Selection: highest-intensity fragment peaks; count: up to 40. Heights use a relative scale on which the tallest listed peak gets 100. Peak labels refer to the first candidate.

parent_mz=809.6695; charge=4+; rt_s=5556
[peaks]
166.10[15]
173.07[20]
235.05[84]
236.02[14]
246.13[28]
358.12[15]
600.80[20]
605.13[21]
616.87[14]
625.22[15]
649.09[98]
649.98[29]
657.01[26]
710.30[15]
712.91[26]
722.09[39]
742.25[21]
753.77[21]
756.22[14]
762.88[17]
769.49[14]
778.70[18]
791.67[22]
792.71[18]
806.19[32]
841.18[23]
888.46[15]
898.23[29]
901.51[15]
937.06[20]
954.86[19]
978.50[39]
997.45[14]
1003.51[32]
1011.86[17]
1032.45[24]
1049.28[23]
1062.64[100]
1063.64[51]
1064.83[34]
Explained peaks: 1062.64 y10, 649.09 y12^2, 1063.64 y10 isotope, 722.09 b13^2, 1003.51 y28^3, 246.13 y2, 841.18 y16^2, 791.67 y15^2 or b22^3, 600.80 b11^2 or y11^2, 778.70 b14^2, 888.46 y17-H2O^2, 358.12 b3
Rank 1: MPEAIDGMNKLELLVVADPHPTTFAALDAR
Posterior probability: 90%
Chemical formula: C143H231N37O44S2; Theoretical neutral mass: 3234.6417 Da; Explained intensity: 42%; Neutral mass: 3234.649 Da

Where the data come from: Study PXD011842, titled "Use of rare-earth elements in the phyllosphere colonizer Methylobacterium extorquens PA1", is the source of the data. The material is from Methylorubrum extorquens PA1. Conditions of this sample: strain: PA1; material: bacterial cells. The digesting enzyme was trypsin. Fragmentation was carried out by HCD, with Orbitrap Fusion as the instrument. Fragment masses are of low resolution, good to about 0.5 m/z.